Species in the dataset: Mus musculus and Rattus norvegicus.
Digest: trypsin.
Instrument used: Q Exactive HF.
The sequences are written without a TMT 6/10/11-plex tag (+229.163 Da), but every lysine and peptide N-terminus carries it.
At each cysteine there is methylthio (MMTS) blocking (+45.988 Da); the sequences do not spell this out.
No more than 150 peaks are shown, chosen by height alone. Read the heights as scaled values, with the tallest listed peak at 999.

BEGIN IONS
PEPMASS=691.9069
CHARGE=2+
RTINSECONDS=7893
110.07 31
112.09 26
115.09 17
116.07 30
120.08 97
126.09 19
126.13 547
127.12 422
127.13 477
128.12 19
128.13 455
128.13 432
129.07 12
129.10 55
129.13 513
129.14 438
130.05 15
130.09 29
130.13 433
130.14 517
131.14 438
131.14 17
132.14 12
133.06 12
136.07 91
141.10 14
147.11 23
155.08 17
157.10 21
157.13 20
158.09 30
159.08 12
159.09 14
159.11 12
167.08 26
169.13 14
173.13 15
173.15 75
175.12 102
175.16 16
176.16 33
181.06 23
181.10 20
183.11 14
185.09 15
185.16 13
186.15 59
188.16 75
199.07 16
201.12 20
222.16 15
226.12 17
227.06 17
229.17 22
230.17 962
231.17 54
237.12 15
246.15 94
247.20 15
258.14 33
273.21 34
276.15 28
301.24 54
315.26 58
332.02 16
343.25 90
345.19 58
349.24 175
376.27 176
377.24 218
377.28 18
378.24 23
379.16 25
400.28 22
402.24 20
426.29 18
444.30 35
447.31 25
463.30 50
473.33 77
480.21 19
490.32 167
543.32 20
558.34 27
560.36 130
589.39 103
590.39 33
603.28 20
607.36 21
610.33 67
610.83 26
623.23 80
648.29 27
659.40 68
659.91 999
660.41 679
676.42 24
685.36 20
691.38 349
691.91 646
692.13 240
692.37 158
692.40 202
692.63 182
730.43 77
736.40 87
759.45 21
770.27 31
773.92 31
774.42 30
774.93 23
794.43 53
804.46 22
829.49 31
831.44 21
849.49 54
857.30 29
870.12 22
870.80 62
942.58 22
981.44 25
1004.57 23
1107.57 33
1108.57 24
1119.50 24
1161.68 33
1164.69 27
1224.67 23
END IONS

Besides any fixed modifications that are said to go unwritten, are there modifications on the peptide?
Yes - oxidation on M5.

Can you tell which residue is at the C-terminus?
Lysine [K].

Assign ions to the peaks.
120.08 -> F immonium, 126.13 -> reporter ion, 127.12 -> reporter ion, 127.13 -> reporter ion, 128.12 -> reporter ion, 128.13 -> reporter ion, 128.13 -> reporter ion, 129.13 -> reporter ion, 129.14 -> reporter ion, 130.13 -> reporter ion, 130.14 -> reporter ion, 131.14 -> reporter ion, 131.14 -> reporter ion, 132.14 -> reporter ion 13C, 230.17 -> intact tag, 231.17 -> intact tag 13C, 345.19 -> y(4)-H2O++, 349.24 -> a(1), 376.27 -> y(1), 377.24 -> b(1), 377.28 -> y(1) 13C, 378.24 -> b(1) 13C, 463.30 -> y(2), 490.32 -> b(2), 560.36 -> y(3), 589.39 -> b(3), 590.39 -> b(3) 13C, 659.91 -> parent-CH4SO++, 660.41 -> parent-CH4SO++ 13C, 676.42 -> b(4), 691.91 -> parent++, 692.40 -> parent++ 13C, 730.43 -> y(5)-CH4SO, 759.45 -> b(5)-CH4SO, 794.43 -> y(5), 829.49 -> y(6)-CH4SO, 942.58 -> y(7)-CH4SO

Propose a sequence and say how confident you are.
FLVSM[Oxidation]PSK
Match confidence: 99%
Runners-up: -

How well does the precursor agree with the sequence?
The calculated value is m/z 691.9095, and the resulting error is -3.8 ppm.

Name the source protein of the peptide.
Probable RNA-binding protein EIF1AD (Eif1ad, Q3THJ3, Mus musculus), residues 49 to 56; the same sequence is also encoded elsewhere (other genes: 1).